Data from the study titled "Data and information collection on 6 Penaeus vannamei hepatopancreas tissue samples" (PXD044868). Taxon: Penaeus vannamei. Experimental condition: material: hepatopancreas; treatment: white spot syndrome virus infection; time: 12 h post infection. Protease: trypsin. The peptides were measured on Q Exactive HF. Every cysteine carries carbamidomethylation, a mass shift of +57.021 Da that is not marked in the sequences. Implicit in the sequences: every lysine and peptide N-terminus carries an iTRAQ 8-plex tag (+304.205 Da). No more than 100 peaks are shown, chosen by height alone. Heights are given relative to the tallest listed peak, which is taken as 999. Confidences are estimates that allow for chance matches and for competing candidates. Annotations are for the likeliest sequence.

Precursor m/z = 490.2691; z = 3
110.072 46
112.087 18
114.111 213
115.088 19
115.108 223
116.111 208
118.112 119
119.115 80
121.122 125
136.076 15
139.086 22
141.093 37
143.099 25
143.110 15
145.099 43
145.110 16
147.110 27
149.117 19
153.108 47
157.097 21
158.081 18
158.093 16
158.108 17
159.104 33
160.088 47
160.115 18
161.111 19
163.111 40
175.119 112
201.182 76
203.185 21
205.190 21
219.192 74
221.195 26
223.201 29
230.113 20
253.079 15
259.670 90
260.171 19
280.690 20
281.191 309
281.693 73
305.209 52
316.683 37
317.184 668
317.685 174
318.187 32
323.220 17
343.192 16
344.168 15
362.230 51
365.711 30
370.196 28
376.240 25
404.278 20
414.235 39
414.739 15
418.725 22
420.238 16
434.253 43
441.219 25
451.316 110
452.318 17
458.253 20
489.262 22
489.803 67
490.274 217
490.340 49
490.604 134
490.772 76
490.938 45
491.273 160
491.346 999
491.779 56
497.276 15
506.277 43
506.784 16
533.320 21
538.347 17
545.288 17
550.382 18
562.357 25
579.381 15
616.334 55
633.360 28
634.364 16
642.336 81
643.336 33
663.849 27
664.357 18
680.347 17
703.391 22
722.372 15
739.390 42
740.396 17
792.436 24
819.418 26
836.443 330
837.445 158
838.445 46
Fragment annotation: y1 +R at 175.119; y3 +PW at 458.253; y4 +S at 545.288; y5 +P at 642.336; y6 +P at 739.390; y6++ at 370.196; y7 +P at 836.443; y7++ at 418.725; b1 +G at 362.230; b2++ +R at 259.670; b3 +D at 633.360; b3++ at 317.184; b4++ +P at 365.711; b5++ +P at 414.235; b7++ +PS at 506.277; y1-NH3 at 158.093; y2-NH3 at 344.168; y3-NH3 at 441.219; y6-NH3 at 722.372; y7-NH3 at 819.418; b3-NH3 at 616.334; b7-H2O++ at 497.276; imm(R-NH3) at 112.087; tag reporter at 114.111; tag reporter at 115.108; tag reporter at 116.111; tag reporter at 118.112; tag reporter at 119.115; tag reporter at 121.122; b2++ iso1 at 260.171; b3++ iso1 at 317.685; b3++ iso2 at 318.187; b5++ iso1 at 414.739; b7++ iso1 at 506.784; b3 iso1 at 634.364; y5 iso1 at 643.336; y6 iso1 at 740.396; y7 iso1 at 837.445; y7 iso2 at 838.445
Match: GRDPPPSPWR
Probability: 0.99
Mods: only the fixed ones
Error: -2.4 ppm
Backbone bonds with an ion: 8 of 9
Protein: glutamine--tRNA ligase (C7M84_002132, A0A3R7MCN6)
Precursor neutral mass: 1467.785 Da
Order taken from the database: P8-W9